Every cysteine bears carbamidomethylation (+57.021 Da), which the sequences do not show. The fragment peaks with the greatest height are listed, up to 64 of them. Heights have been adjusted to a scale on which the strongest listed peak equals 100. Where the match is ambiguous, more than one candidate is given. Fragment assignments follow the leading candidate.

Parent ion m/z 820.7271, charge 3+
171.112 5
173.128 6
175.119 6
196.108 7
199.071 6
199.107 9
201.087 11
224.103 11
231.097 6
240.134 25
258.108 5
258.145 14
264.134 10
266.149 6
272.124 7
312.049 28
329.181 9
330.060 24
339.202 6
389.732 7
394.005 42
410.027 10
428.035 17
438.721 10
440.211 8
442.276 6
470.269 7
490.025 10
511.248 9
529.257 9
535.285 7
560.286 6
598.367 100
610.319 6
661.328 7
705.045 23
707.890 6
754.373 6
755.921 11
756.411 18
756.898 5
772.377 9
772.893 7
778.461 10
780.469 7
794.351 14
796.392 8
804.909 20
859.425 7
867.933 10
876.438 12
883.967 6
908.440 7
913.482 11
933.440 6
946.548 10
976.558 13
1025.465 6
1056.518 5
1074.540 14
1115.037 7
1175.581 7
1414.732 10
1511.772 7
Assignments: 598.367: y_5, 876.438: y_7, 438.721: y_7++, 1074.540: y_9, 1175.581: y_10, 1414.732: y_13, 1511.772: y_14, 804.909: y_15++, 258.145: b_3, 329.181: b_4, 529.257: b_6, 778.461: y_7-H3PO4, 389.732: y_7-H3PO4++, 976.558: y_9-H3PO4, 1056.518: y_9-H2O, 755.921: y_15-H3PO4++, 796.392: y_15-NH3++, 867.933: y_17-H3PO4++, 240.134: b_3-H2O, 440.211: b_5-H2O, 511.248: b_6-H2O, 610.319: b_7-H2O, 754.373: b_9-H3PO4, 171.112: int. AV, 199.107: int. TP, 201.087: int. AE, 266.149: int. PPA, 272.124: int. AEA, 535.285: int. PPPAAT
Suggested sequence: GSLAEAVGS(ph)PPPAATPTPT(ph)PPTRK (confidence 90%)
Calculated mass: 2459.1499 Da; Mass error: +3.9 ppm; Share of listed intensity explained: 51%; Bonds covered: 10 of 23; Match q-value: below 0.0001; Order not fixed by the main ion series: G1-L3, E5-A6, V7-S9, P12-A14, P16-T17, P18-T19, P20-K24

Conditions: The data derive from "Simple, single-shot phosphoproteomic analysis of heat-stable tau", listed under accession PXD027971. The study's record names Macaca mulatta and Rattus norvegicus. Peptides were generated by digestion with trypsin. The measurements were made on Q Exactive.